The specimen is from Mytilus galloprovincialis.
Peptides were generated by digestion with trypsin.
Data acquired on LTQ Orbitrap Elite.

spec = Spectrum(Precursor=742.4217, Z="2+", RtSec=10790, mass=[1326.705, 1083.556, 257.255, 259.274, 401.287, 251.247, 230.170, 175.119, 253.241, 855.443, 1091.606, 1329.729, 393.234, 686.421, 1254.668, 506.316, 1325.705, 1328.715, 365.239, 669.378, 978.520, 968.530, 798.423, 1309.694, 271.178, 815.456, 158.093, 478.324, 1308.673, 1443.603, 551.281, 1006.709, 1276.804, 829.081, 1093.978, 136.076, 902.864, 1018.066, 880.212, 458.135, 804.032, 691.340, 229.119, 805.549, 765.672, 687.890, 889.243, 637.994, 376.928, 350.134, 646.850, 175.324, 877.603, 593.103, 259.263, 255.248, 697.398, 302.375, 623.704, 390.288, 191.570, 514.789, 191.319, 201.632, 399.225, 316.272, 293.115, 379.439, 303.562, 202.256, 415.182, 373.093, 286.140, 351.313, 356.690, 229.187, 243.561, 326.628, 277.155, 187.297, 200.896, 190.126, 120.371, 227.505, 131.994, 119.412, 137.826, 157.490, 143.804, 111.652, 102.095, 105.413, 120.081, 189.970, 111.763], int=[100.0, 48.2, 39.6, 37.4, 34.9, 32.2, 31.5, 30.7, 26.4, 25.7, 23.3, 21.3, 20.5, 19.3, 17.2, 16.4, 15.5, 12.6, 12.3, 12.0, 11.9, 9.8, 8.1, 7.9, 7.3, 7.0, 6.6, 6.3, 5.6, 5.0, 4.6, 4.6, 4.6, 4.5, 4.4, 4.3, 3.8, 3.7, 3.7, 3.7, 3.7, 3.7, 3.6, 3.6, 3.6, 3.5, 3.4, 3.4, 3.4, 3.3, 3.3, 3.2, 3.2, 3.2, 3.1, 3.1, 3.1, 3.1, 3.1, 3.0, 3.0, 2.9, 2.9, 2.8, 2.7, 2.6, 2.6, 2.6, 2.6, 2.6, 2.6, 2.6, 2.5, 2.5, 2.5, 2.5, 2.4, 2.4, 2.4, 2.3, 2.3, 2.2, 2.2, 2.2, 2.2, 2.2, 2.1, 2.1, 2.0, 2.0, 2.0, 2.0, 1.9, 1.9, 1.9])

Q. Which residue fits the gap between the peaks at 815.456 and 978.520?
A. Taking the difference yields 163.064, in agreement with tyrosine (Y), residue mass 163.063.

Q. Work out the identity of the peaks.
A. {"y1+": 175.119, "y3+": 401.287, "y6+": 686.421, "y7+": 815.456, "y8+": 978.520, "y9+": 1091.606, "b1+": 393.234, "b2+": 506.316, "b3+": 669.378, "b4+": 798.423, "b5+": 855.443, "b6+": 968.530, "b7+": 1083.556, "y1-NH3+": 158.093, "y2-NH3+": 271.178, "y7-H2O++": 399.225, "a1+": 365.239, "a2+": 478.324, "internal GLD": 286.140, "internal YEG": 350.134, "internal EGLD": 415.182, "imm Y": 136.076, "intact tag": 230.170}

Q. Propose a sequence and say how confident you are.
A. (+229.16)-YIYEGLDLLR
P(correct): 99%

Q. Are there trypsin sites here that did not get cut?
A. Count: 0.

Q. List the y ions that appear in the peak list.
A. y1, y3, y6, y7, y8 and y9.

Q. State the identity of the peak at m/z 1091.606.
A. The peak at m/z 1091.606 comes from y9+, that is, the last 9 residues (IYEGLDLLR), charge 1+.